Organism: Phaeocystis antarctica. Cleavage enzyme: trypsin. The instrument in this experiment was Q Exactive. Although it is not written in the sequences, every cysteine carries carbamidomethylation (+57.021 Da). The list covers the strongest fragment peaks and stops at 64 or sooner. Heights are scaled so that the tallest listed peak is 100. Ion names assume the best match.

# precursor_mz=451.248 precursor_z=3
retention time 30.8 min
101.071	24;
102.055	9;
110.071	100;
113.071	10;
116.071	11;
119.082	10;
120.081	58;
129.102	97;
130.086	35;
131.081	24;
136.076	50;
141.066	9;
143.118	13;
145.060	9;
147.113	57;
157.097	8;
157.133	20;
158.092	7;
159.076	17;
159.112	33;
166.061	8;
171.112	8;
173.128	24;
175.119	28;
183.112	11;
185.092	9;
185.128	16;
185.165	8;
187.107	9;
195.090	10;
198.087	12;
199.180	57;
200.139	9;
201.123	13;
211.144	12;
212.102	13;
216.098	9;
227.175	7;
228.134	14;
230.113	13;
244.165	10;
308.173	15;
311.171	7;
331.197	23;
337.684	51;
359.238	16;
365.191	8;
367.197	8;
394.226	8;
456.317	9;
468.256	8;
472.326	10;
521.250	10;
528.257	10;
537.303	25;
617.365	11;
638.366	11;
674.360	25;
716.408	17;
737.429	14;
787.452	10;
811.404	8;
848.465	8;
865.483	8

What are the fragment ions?
147.11: y1; 331.20: y3; 468.26: y4; 638.37: y6; 737.43: y7; 865.48: y8; 159.08: b2; 216.10: b3; 129.10: y1-H2O; 130.09: y1-NH3; 157.10: y3-H2O 2+; 311.17: y6-NH3 2+; 848.47: y8-NH3; 141.07: b2-H2O; 198.09: b3-H2O; 131.08: a2; 212.10: int GAT-H2O; 230.11: int GAT; 308.17: int GIH; 101.07: immonium Q; 110.07: immonium H

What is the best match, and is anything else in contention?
{"ASGATVQVGIHPSK": "99%"}

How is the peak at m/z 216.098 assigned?
Assignment for m/z 216.098: b3, i.e. the first 3 residues (ASG), charge 1+.

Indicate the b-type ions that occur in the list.
b2 and b3.